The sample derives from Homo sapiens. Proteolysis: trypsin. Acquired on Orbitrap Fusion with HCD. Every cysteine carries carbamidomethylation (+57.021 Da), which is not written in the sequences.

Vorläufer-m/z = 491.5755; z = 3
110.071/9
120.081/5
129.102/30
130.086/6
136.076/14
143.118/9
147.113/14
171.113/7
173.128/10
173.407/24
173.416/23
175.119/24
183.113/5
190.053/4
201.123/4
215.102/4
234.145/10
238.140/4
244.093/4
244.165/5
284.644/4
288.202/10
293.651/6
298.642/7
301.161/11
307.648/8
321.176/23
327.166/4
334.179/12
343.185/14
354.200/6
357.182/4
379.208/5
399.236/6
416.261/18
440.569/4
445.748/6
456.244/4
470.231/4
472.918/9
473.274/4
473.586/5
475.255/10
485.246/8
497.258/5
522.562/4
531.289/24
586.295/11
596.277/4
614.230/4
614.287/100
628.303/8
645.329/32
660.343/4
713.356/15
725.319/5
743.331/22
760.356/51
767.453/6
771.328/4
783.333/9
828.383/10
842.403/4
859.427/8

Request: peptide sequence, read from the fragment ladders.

Converting the precursor at m/z 491.5755 (3+) to neutral mass gives 1471.705 Da.

y series read C-terminus first; origin at water plus a proton (19.018):
y1 175.119: +156.101 = R
y2 288.202: +113.083 = L/I
y3 416.261: +128.059 = Q
y4 531.289: +115.028 = D
y5 645.329: +114.040 = N
y6 760.356: +115.027 = D
y7 859.427: +99.071 = V
Whole peptide (MH+) minus the last y ion: 613.28 = an open gap

In the b series, reading runs from the N-terminus and begins at a proton (1.007):
b 301.161: +300.154 = an open gap
b 485.246: +184.085 = perhaps P + S (order unknown)
b 614.287: +129.041 = E
b 713.356: +99.069 = V
b 828.383: +115.027 = D

The steps fix [300.154 Da][184.085 Da]EVDNDQLR, where a mass stands for residues that they leave open. I and L are not distinguished.

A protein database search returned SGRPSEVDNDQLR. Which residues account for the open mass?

300.154 = SGR (calculated 300.155)
184.085 = PS (calculated 184.085)
Total: 1471.702 Da calculated, 1471.705 Da from the precursor.

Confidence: high, 99%
Matched peaks:
614.287 b6
760.356 y6
645.329 y5
531.289 y4
175.119 y1
743.331 y6-NH3
416.261 y3
713.356 b7
301.161 b3
586.295 a6
288.202 y2
828.383 b8
485.246 b5
859.427 y7
307.648 b6^2
628.303 y5-NH3
298.642 b6-H2O^2
399.236 y3-NH3
357.182 b7^2
215.102 internal VD
244.093 internal DQ
842.403 y7-NH3
596.277 b6-H2O